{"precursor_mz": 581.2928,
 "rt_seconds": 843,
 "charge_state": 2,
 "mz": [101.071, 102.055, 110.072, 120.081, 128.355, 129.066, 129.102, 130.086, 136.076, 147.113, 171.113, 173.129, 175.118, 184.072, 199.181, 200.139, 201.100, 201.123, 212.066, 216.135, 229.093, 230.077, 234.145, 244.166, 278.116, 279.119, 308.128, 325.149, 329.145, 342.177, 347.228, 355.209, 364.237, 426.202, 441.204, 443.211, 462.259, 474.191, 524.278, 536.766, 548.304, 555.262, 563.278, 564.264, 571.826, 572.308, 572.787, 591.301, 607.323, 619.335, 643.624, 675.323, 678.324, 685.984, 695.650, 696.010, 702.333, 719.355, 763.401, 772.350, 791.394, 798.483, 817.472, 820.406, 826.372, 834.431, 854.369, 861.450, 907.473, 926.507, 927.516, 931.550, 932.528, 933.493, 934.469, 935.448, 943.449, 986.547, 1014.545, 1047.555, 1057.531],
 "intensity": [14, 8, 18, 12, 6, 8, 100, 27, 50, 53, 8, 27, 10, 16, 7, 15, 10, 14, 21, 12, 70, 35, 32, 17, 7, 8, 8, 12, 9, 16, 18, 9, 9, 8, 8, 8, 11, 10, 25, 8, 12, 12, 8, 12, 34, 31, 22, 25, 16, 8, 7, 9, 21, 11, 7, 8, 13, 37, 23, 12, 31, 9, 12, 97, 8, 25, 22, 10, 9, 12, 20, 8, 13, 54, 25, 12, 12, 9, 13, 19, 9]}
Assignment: NNLTQEDISK
Confidence in the match: 99%
Chemical formula: C47H80N14O20; Monoisotopic mass: 1160.5673 Da; Mass error: +3.2 ppm; Matched intensity: 45%; Bond coverage: 9 of 9; Source protein: Phosphoribosylformylglycinamidine synthase (purL, F0RIM6); Location: 31-40; Species: Cellulophaga lytica; Observed mass: 1160.571 Da; Residues the ladder does not order: none
Annotated peaks:
- 101.071: imm. Q
- 102.055: imm. E
- 129.102: y1-H2O
- 130.086: y1-NH3
- 147.113: y1
- 201.100: a2
- 212.066: b2-NH3
- 216.135: y2-H2O
- 229.093: b2
- 234.145: y2
- 325.149: b3-NH3
- 342.177: b3
- 347.228: y3
- 426.202: b4-NH3
- 462.259: y4
- 524.278: y9^2+
- 572.787: precursor-NH3^2+
- 591.301: y5
- 702.333: y6-NH3
- 719.355: y6
- 820.406: y7
- 933.493: y8

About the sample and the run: Species in the dataset: Cellulophaga lytica and Pseudosulfitobacter pseudonitzschiae. Recorded for this sample: material: cells from agar colonies; medium: RMAR agar (1.2% agar). Proteolysis: trypsin. The instrument in this experiment was Orbitrap Exploris 480; ions were fragmented by HCD.